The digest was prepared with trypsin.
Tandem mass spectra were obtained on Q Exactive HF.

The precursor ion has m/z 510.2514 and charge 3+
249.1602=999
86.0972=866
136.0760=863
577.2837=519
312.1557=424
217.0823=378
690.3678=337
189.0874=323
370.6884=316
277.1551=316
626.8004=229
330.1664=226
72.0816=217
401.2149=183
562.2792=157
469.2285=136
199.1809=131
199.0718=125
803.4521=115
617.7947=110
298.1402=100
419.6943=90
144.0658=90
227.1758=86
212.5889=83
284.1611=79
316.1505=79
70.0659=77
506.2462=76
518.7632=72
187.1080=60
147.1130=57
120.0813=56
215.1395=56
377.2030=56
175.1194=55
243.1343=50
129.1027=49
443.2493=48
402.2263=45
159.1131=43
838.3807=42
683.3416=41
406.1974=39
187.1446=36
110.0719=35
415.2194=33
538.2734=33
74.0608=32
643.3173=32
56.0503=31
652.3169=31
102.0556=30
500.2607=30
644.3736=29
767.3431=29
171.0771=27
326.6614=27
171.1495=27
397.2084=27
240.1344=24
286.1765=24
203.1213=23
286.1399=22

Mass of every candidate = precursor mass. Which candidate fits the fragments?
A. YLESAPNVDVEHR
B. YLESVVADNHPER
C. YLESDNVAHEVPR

B, that is, YLESVVADNHPER. Matches (b and y ions) = 7 for A, 15 for B and 7 for C.

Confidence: 99%
Explained peaks:
70.0659 Imm-P
72.0816 Imm-V
86.0972 Imm-L/I
102.0556 Imm-E
110.0719 Imm-H
136.0760 Imm-Y
159.1131 int SV-28
175.1194 y1
187.1080 int SV
189.0874 int ES-28
199.0718 int ES-18
215.1395 int LE-28
217.0823 int ES
243.1343 int LE
249.1602 a2
277.1551 b2
286.1399 int VAD
286.1765 int SVV
298.1402 int ESV-18
312.1557 int LES-18
316.1505 int ESV
326.6614 y5^2+
330.1664 int LES
401.2149 y3
406.1974 b3
415.2194 int ESVV
419.6943 y7^2+
469.2285 y8^2+
518.7632 y9^2+
538.2734 y4
562.2792 y10^2+
617.7947 y11-18^2+
626.8004 y11^2+
652.3169 y5
683.3416 y12^2+
767.3431 y6
838.3807 y7